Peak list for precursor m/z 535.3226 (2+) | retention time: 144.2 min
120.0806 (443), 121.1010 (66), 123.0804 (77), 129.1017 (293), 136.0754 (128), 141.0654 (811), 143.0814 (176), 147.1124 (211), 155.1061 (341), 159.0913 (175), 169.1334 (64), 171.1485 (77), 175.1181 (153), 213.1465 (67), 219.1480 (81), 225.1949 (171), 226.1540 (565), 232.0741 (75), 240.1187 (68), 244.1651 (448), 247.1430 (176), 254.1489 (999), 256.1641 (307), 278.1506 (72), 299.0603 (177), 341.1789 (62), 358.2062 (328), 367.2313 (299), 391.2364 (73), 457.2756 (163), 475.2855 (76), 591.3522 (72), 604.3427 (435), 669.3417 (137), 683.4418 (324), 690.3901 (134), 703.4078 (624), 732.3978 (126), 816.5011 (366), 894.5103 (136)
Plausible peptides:
- [Carbamyl]-PLLVFVNPK - 0.99
Modified residues: carbamylation on the N-terminus
Calculated mass: 1068.6332 Da
Precursor mass error: -2.4 ppm
Explained intensity: 66%
Cleavages seen: 8 of 8
Residues the ladder does not order: none
Explained peaks: 254.15 = b2; 141.07 = b1; 703.41 = y6; 226.15 = a2; 244.17 = y2; 120.08 = imm F; 604.34 = y5; 816.50 = y7; 358.21 = y3; 367.23 = b3; 129.10 = y1-H2O; 147.11 = y1; 247.14 = internal VF; 457.28 = y4; 219.15 = internal VF-CO; 341.18 = y3-NH3

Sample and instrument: The sample derives from Homo sapiens. Sample details: run type: fraction series; strain: HEK293; material: cells; dose: 1 mg peptide; fraction: 04. Protease: trypsin. Fragment ions were generated by HCD.